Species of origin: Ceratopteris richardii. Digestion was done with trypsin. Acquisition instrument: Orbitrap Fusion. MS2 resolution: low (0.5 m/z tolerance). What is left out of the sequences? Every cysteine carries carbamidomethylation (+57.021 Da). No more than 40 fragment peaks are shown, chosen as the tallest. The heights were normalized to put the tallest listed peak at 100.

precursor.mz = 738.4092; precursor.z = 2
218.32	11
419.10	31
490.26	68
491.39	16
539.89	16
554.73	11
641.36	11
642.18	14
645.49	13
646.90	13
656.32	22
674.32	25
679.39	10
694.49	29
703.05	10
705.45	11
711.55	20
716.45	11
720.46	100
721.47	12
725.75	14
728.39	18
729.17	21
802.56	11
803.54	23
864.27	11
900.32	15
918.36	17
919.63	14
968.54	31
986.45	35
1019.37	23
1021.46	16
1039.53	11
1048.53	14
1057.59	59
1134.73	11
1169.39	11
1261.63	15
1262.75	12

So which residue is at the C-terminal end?
Arginine (R)

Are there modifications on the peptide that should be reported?
No, nothing to report.

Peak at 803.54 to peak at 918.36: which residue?
The observed gap, 114.82, agrees with the residue mass of aspartate (D), 115.03.

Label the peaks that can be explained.
y3 +PFR at 419.10; y4 +A at 490.26; y6 +IL at 716.45; y7 +S at 803.54; y8 +D at 918.36; y9 +T at 1019.37; y11 +EI at 1261.63; b9 at 986.45; b10 +A at 1057.59; b9-18 at 968.54; b10-18 at 1039.53; p-18^2 at 729.17; y4 13C at 491.39; y11 13C at 1262.75

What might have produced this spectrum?
TLEITDSILAPFR (very high, 99%)

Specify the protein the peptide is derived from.
Pyrophosphate--fructose 6-phosphate 1-phosphotransferase subunit alpha (PFP-ALPHA, A0A8T2QJ79), residues 123 to 135.

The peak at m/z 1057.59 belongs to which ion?
m/z 1057.59 is due to b10, that is, the first 10 residues (TLEITDSILA), charge 1+.